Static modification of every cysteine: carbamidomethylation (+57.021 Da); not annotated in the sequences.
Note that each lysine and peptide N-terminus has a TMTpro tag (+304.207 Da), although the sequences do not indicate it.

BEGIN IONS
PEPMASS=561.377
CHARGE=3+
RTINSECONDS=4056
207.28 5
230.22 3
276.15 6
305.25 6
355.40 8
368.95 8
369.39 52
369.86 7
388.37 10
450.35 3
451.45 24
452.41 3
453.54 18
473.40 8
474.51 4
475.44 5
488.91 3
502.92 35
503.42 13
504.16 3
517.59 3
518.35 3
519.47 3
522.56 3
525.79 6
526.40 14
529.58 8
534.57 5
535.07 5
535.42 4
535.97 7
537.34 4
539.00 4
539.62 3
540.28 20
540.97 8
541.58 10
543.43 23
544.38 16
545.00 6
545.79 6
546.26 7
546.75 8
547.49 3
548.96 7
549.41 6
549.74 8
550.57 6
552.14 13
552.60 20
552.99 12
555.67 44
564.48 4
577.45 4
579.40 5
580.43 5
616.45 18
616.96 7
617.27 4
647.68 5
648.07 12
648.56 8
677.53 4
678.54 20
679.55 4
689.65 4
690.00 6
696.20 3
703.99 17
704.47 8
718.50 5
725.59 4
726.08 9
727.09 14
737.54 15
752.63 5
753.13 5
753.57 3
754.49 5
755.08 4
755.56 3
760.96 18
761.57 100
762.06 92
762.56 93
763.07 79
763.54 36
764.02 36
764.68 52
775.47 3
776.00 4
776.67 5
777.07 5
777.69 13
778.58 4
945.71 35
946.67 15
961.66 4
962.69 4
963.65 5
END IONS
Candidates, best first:
1) KPAVNIK (85%)
Chemical formula: C59[13C]21H139N13[15N]6O18 | Calculated monoisotopic mass: 1681.1072 Da | Matched intensity: 23% | Neutral mass: 1681.109 Da | Order not fixed by the main ion series: P2-A3
Annotation: b1++ = 369.39, y1 = 451.45, y1 isotope = 452.41, b3++ = 453.54, y6++ = 473.40, b4++ = 502.92, parent-H2O+++ = 555.67, y2 = 564.48, b6++ = 616.45, y3 = 678.54, y3 isotope = 679.55, b1 = 737.54, y4 = 777.69, y4 isotope = 778.58, y6 = 945.71, y6 isotope = 946.67

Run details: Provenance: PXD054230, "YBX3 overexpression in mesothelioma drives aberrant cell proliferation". Organism of origin: Homo sapiens. Conditions of this sample: material: cultured cells; extract: OOPS interface (RNA-bound proteins); mixed conditions: mesothelioma patient-derived cell lines 7T, 8T, 13T and healthy primary control cells. The protein sample was treated with trypsin for digestion. For these measurements the instrument was Orbitrap Fusion Lumos and fragmentation was done by CID. Low-resolution MS/MS; allow 0.5 m/z on fragment masses.